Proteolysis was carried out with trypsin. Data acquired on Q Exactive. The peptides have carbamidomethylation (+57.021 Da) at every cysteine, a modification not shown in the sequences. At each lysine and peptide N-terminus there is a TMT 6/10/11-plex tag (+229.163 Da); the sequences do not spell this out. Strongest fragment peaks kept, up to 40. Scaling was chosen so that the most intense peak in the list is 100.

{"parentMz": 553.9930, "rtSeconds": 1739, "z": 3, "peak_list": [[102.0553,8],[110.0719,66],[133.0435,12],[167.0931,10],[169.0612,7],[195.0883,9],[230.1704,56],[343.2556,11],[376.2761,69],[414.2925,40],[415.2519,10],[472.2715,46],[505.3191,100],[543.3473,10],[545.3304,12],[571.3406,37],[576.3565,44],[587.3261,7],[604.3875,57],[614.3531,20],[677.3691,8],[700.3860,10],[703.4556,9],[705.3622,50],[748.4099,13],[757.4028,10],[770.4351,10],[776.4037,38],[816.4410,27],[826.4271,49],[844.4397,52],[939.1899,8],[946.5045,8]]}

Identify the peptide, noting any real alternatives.
NAGVEGSLVVEK
Estimated confidence: near certain

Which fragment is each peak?
- 376.2761: y1
- 505.3191: y2
- 604.3875: y3
- 703.4556: y4
- 415.2519: b2
- 472.2715: b3
- 571.3406: b4
- 700.3860: b5
- 757.4028: b6
- 844.4397: b7
- 826.4271: b7-H2O
- 543.3473: a4
- 816.4410: a7
- 102.0553: Imm-E
- 230.1704: intact tag